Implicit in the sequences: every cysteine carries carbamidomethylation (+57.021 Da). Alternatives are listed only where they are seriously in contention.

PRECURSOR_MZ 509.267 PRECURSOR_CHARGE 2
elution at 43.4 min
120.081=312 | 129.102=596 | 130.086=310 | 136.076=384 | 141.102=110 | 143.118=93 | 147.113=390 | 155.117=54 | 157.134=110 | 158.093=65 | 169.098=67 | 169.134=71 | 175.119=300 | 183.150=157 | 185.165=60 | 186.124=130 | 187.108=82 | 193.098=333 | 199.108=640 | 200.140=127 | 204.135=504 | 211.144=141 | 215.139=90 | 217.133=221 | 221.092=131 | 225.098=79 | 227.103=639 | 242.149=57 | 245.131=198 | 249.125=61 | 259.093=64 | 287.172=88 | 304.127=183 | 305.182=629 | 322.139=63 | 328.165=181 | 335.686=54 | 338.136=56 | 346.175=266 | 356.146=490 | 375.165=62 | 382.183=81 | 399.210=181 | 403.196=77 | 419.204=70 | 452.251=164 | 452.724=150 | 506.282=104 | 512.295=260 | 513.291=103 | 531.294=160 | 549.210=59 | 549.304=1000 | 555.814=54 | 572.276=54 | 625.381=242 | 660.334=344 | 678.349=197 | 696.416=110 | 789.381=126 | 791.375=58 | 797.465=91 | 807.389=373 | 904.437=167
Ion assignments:
147.113 → y1
204.135 → y2
305.182 → y3
452.251 → y4
549.304 → y5
678.349 → y6
807.389 → y7
904.437 → y8
452.724 → y8++
211.144 → b2
129.102 → y1-H2O
130.086 → y1-NH3
186.124 → y2-H2O
187.108 → y2-NH3
287.172 → y3-H2O
531.294 → y5-H2O
660.334 → y6-H2O
789.381 → y7-H2O
183.150 → a2
199.108 → internal PE-CO
217.133 → internal PF-CO
227.103 → internal PE
245.131 → internal PF
249.125 → internal FT
259.093 → internal EE
328.165 → internal PFT-H2O
338.136 → internal PEE-H2O
346.175 → internal PFT
356.146 → internal PEE
403.196 → internal PFTG
120.081 → imm F
Match: LPEEPFTGK
Probability: 0.99
Alternative assignments: none close
Molecular formula: C47H72N10O15
Calculated mass: 1016.5179 Da
Share of listed intensity explained: 69%
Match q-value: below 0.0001
From protein: DNA topoisomerase 4 subunit B (parE, B4F2J3)
Protein positions: 234-242
Taxon: Proteus mirabilis
Precursor neutral mass: 1016.519 Da
Residues whose order the peaks leave open: none

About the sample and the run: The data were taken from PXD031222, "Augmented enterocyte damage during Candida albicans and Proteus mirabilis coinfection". Species in the dataset: Candida albicans and Proteus mirabilis HI4320. The protein sample was treated with trypsin for digestion. These spectra were measured on Q Exactive HF.